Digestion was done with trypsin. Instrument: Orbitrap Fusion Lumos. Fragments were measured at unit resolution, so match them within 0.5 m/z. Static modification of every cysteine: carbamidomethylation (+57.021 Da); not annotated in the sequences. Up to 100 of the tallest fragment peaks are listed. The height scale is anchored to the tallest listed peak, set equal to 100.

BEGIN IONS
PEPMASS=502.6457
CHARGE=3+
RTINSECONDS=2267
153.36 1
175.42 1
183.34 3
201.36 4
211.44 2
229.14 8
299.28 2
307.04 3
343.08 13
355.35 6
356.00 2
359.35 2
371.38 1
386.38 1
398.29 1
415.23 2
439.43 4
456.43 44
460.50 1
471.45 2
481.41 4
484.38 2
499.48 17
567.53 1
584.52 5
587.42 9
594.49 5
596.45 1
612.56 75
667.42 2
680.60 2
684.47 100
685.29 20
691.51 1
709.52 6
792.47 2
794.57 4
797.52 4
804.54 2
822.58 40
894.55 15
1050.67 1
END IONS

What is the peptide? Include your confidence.
1) KGVTIIPLPMPLAR | very strong

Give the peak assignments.
  456.43 y4
  587.42 y5
  684.47 y6
  343.08 y6^2+
  797.52 y7
  894.55 y8
  499.48 b5
  612.56 b6
  307.04 b6^2+
  709.52 b7
  355.35 b7^2+
  822.58 b8
  1050.67 b10
  667.42 y6-NH3
  680.60 y13-H2O^2+
  481.41 b5-H2O
  594.49 b6-H2O
  584.52 a6
  685.29 y6 isotope

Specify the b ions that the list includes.
b5, b6, b7, b8 and b10.

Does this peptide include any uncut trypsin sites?
Cleavage was missed after K1, for a total of 1.

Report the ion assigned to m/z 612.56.
m/z: 612.56 | Ion: b6 | Description: the first 6 residues (KGVTII), charge 1+

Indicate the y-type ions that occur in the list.
y4, y5, y6, y7 and y8.